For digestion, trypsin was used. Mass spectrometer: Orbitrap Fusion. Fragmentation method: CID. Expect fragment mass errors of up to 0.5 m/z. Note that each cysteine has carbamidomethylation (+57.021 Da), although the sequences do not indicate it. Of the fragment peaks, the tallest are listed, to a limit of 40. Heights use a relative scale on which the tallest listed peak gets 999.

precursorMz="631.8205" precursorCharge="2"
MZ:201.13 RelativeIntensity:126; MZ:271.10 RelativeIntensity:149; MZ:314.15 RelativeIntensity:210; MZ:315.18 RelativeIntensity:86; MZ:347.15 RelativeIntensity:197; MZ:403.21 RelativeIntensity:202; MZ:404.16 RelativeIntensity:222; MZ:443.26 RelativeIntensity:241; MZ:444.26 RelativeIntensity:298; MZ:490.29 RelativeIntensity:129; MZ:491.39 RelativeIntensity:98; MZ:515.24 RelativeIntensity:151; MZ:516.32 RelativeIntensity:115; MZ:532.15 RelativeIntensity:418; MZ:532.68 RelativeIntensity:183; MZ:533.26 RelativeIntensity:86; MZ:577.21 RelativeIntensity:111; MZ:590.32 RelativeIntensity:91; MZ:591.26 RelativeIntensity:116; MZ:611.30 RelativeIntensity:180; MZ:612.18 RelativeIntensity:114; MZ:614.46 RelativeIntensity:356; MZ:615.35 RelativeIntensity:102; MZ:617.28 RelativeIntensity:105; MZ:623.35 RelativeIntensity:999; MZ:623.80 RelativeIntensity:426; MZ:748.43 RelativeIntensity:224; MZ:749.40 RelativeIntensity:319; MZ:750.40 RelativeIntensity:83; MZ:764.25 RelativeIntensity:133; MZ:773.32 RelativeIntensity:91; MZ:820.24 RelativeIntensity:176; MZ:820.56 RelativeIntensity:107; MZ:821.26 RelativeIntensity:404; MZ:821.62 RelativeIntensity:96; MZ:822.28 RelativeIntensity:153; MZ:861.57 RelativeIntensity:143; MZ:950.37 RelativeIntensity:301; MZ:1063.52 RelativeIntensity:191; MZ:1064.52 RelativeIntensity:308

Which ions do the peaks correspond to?
y5: 533.26
y6: 590.32
y8: 748.43
y9: 861.57
y11: 1063.52
y11 2+: 532.15
b3: 271.10
b5: 515.24
precursor-NH3 2+: 623.80

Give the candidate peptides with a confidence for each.
AQAMLGTGPTTSK
Reliability: 0.99